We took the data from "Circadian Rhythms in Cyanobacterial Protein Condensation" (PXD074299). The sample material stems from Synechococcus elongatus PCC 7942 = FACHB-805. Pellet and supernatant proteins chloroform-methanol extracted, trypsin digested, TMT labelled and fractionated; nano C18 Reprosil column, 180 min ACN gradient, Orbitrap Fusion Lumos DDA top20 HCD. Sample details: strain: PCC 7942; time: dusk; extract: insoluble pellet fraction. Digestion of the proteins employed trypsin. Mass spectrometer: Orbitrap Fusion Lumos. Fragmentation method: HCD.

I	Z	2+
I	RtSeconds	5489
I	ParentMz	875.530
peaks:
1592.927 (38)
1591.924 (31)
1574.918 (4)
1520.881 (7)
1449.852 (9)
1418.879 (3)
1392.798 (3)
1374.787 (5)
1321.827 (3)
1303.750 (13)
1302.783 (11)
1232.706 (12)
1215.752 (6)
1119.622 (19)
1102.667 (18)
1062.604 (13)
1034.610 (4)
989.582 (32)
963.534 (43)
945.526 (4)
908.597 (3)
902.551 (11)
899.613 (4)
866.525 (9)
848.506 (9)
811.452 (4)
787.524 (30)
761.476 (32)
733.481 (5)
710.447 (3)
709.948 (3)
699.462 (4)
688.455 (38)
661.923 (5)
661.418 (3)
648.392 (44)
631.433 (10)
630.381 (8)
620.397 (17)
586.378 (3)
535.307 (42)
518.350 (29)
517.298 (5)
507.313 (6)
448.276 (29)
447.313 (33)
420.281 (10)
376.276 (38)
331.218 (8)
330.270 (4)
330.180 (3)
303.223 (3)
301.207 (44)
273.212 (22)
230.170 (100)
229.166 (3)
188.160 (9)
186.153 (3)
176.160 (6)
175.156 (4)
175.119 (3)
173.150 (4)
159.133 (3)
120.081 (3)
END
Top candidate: [+229.1629]-AFSLLSDVGLAAK[+229.1629]
Assignment confidence: 0.99
Alternative assignments: none in contention
Formula: C75[13C]8H138N16[15N]2O22
Calculated mass: 1749.0442 Da
Intensity explained: 82%
Neutral mass: 1749.045 Da
Fragment ions: imm. F (120.081) | cleaved tag (230.170) | a_1+ (273.212) | b_1+ (301.207) | y_1+ (376.276) | a_2+ (420.281) | y_2+ (447.313) | b_2+ (448.276) | a_3+ (507.313) | b_3-H2O+ (517.298) | y_3+ (518.350) | b_3+ (535.307) | a_4+ (620.397) | b_4-H2O+ (630.381) | y_4+ (631.433) | b_4+ (648.392) | y_5+ (688.455) | a_5+ (733.481) | b_5+ (761.476) | y_6+ (787.524) | b_6+ (848.506) | precursor-H2O++ (866.525) | y_7+ (902.551) | b_7-H2O+ (945.526) | b_7+ (963.534) | y_8+ (989.582) | a_8+ (1034.610) | b_8+ (1062.604) | y_9+ (1102.667) | b_9+ (1119.622) | y_10+ (1215.752) | b_10+ (1232.706) | y_11+ (1302.783) | b_11+ (1303.750) | b_12+ (1374.787) | y_12+ (1449.852)